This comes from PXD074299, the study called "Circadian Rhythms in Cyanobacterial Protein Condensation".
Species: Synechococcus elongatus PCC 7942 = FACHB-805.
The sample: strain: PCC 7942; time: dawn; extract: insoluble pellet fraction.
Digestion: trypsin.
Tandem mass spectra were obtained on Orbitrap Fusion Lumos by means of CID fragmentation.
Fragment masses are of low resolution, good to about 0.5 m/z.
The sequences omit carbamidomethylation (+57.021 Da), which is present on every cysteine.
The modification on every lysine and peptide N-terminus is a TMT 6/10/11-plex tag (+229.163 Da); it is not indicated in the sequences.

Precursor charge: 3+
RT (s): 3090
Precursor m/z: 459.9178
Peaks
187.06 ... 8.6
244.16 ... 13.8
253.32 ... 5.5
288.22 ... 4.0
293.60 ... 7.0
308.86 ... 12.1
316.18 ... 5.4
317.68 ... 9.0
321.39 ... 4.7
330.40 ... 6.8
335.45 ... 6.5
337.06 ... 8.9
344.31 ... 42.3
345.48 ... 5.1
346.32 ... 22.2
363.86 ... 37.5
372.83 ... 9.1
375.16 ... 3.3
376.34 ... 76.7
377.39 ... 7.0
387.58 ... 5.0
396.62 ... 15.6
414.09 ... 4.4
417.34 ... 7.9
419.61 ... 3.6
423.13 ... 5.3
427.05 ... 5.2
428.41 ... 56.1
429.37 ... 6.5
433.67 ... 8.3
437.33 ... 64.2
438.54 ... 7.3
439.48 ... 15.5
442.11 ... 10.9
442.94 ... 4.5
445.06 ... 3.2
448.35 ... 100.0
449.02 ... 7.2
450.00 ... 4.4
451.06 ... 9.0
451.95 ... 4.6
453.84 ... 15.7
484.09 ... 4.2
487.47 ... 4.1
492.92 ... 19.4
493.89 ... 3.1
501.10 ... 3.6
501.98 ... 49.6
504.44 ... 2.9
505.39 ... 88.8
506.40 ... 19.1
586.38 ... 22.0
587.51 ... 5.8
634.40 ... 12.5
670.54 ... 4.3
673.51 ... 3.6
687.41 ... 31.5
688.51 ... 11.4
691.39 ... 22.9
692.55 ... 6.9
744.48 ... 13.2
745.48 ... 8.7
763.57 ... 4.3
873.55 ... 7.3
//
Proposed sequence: NNQTGEEK
Assignment confidence: very high, 99%
Molecular formula: C51[13C]8H98N14[15N]2O21 | Measured neutral mass: 1376.732 Da | Stretches of unproven order: N1-Q3
Fragment ions: y2 at 505.39; y1 at 376.34; b6 2+ at 437.33; b6-H2O 2+ at 428.41; b7 2+ at 501.98; b1 or b4 2+ at 344.31; b5-H2O 2+ at 363.86; b4 at 687.41; y4 at 691.39; y4 2+ at 346.32; b3 at 586.38; b7-H2O 2+ at 492.92; y2 iso1 at 506.40; y5 2+ at 396.62; b5 at 744.48; y3 at 634.40; b4 iso1 at 688.51; b5 2+ at 372.83; y3 2+ at 317.68; b6 at 873.55; y1 iso1 at 377.39; y4 iso1 at 692.55; b3 iso1 at 587.51; a1 at 316.18